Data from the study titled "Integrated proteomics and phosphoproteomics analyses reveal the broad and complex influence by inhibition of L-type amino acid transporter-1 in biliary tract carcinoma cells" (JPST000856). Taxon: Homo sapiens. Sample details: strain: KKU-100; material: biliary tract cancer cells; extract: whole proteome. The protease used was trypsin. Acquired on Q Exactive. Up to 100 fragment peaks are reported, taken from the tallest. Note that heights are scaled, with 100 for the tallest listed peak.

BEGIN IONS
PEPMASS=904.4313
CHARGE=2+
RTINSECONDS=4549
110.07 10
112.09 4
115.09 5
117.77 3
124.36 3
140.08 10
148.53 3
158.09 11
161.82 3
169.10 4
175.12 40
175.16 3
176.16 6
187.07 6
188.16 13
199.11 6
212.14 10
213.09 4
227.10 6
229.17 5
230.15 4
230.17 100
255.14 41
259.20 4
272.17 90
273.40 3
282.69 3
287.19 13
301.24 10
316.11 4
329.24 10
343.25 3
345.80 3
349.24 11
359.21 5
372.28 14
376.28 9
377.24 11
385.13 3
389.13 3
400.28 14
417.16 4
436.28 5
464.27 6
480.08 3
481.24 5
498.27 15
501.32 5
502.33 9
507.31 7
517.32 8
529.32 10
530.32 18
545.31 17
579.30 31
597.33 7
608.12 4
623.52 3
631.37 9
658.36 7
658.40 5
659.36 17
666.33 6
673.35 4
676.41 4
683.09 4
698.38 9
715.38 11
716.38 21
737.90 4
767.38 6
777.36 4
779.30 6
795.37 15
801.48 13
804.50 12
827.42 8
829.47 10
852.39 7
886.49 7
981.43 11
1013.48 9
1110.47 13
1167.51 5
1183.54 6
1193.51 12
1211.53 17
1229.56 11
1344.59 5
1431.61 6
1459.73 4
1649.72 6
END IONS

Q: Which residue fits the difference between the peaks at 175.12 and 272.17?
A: The residue matching the gap of 97.05 is proline (P), residue mass 97.05.

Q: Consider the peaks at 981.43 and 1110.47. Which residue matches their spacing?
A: Delta = 129.04; match: glutamate (E) (residue mass 129.04).

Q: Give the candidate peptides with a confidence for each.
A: [+229.1629]-FSDSEGEETVPEPR - secure, 99%

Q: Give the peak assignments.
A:
112.09	Imm-R-NH3
158.09	y(1)-NH3
175.12	y(1)
187.07	int EG
199.11	int PE-CO
227.10	int PE
230.17	tag ion
255.14	y(2)-NH3
272.17	y(2)
316.11	int EGE
349.24	a(1)
377.24	b(1)
417.16	int GEET
436.28	a(2)
464.27	b(2)
481.24	y(4)-NH3
498.27	y(4)
579.30	b(3)
597.33	y(5)
666.33	b(4)
698.38	y(6)
767.38	a(5)
777.36	b(5)-H2O
795.37	b(5)
827.42	y(7)
852.39	b(6)
981.43	b(7)
1013.48	y(9)
1110.47	b(8)
1193.51	b(9)-H2O
1211.53	b(9)
1229.56	y(11)
1344.59	y(12)
1431.61	y(13)

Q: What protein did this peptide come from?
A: Battenin (CLN3, Q13286), residues 11 to 24.

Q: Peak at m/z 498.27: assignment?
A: For m/z 498.27, the assignment is y(4): the last 4 residues (PEPR), charge 1+.